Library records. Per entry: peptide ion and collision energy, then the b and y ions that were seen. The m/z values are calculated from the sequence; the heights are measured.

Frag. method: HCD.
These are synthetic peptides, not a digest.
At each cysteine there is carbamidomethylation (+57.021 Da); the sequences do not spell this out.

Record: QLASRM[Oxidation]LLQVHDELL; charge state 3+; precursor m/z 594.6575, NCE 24
```
132.102 (999) y1
242.150 (200) b2
245.186 (232) y2
313.187 (33) b3
374.229 (13) y3
408.723 (40) b7++
465.266 (38) b8++
483.766 (13) y8++
529.295 (49) b9++
556.320 (19) b5
578.829 (17) b10++
626.314 (94) y5
647.358 (34) b11++
691.877 (61) y11++
704.872 (62) b12++
725.383 (85) y6
735.393 (142) y12++
769.393 (403) b13++
770.911 (825) y13++
816.440 (45) b7
825.935 (477) b14++
827.453 (118) y14++
853.441 (184) y7
929.524 (15) b8
966.525 (58) y8
1057.582 (16) b9
1156.651 (15) b10
```

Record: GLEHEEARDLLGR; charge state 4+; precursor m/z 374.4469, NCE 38
```
171.113 (94) b2
175.119 (399) y1
232.140 (405) y2
345.224 (288) y3
365.222 (38) y6++
399.211 (395) y10+++
400.741 (705) y7++
458.309 (367) y4
465.262 (396) y8++
519.236 (21) b9++
529.783 (999) y9++
573.336 (284) y5
598.313 (97) y10++
662.834 (25) y11++
```

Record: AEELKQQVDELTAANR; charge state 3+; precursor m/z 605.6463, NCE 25
```
175.119 (9) y1
201.087 (297) b2
266.646 (57) y5++
289.162 (52) y2
323.188 (57) y6++
330.130 (126) b3
360.199 (238) y3
414.217 (95) b7++
431.236 (400) y4
443.214 (81) b4
445.222 (11) y8++
463.751 (72) b8++
521.264 (179) b9++
532.284 (999) y5
571.309 (11) b5
585.786 (316) b10++
642.328 (87) b11++
645.368 (305) y6
686.863 (121) y12++
692.851 (115) b12++
699.367 (48) b6
728.370 (42) b13++
743.405 (126) y13++
774.410 (148) y7
807.926 (370) y14++
827.426 (194) b7
872.447 (36) y15++
889.437 (376) y8
926.494 (128) b8
988.506 (31) y9
1041.521 (72) b9
1170.564 (163) b10
1283.648 (17) b11
```

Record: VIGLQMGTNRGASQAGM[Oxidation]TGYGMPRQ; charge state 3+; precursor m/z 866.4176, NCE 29
```
147.076 (999) y1
213.160 (421) b2
270.181 (726) b3
400.230 (343) y3
588.292 (254) y5
751.356 (181) y6
808.377 (346) y7
909.425 (292) y8
978.444 (653) y19++
1043.964 (544) y20++
1107.994 (645) y21++
1184.519 (311) y11
1193.047 (849) y23++
1484.764 (248) b15
```

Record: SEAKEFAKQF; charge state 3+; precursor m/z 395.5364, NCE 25
```
166.086 (204) y1
217.082 (370) b2
273.132 (15) b5++
288.119 (22) b3
294.145 (122) y2
320.676 (21) y5++
416.214 (19) b4
422.240 (126) y3
449.245 (154) y7++
484.764 (999) y8++
493.277 (172) y4
510.261 (79) b9++
545.257 (70) b5
549.285 (190) y9++
640.345 (146) y5
692.325 (30) b6
763.362 (31) b7
769.388 (215) y6
891.457 (44) b8
897.483 (13) y7
```